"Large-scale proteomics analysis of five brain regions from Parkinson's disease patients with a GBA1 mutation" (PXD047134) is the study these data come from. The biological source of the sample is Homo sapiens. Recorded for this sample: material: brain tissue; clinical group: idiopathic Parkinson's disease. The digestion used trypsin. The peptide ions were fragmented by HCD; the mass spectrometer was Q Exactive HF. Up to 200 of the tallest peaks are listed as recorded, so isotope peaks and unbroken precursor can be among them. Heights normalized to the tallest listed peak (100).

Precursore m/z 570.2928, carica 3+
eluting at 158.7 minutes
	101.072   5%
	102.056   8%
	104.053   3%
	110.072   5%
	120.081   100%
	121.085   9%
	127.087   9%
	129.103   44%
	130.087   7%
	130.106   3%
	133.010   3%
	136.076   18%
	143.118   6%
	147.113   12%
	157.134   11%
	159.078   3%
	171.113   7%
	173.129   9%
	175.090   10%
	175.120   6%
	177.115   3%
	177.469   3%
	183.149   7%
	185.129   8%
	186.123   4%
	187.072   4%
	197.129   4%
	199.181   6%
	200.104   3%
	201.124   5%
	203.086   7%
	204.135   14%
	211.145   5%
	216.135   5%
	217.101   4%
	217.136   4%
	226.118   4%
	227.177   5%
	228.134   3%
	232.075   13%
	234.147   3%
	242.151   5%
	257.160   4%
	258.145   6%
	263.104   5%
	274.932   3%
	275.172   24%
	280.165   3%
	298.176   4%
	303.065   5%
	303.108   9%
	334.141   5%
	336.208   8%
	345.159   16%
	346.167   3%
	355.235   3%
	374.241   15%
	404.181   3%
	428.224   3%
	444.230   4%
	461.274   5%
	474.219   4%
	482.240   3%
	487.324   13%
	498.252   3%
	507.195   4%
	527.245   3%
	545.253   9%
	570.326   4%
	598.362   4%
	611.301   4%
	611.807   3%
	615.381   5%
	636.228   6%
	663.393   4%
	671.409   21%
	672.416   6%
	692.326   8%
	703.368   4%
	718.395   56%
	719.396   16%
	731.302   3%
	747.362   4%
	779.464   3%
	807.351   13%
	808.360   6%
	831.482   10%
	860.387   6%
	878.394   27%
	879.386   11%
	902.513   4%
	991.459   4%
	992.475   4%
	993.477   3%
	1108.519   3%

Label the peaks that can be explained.
ion	m/z
imm(Q)	101.072
imm(E)	102.056
imm(F)	120.081
imm(F) isotope	121.085
y(1)-H2O	129.103
y(1)-NH3	130.087
y(1)-H2O isotope	130.106
internal VA-CO	143.118
y(1)	147.113
internal AI-CO	157.134
internal DA-CO	159.078
internal VA	171.113
internal AI	185.129
y(2)-H2O	186.123
internal DA	187.072
y(2)	204.135
b(2)	216.135
internal IC	217.101
internal VAG	228.134
internal CQ	232.075
internal QL	242.151
y(3)-H2O	257.160
y(3)-NH3	258.145
internal FD	263.104
y(3)	275.172
internal AFD	334.141
internal ICQ	345.159
y(4)	374.241
b(7)^2	404.181
internal CQLV	444.230
b(4)	474.219
y(5)	487.324
b(5)-H2O	527.245
b(5)	545.253
y(6)-NH3	598.362
y(6)	615.381
b(6)	692.326
y(7)	718.395
y(7) isotope	719.396
y(14)^2	747.362
b(7)	807.351
b(7) isotope	808.360
y(8)	831.482
b(8)-H2O	860.387
b(8)	878.394
y(9)	902.513
b(9)	991.459

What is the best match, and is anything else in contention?
1) SKEEAFDAICQLVAGK 0.99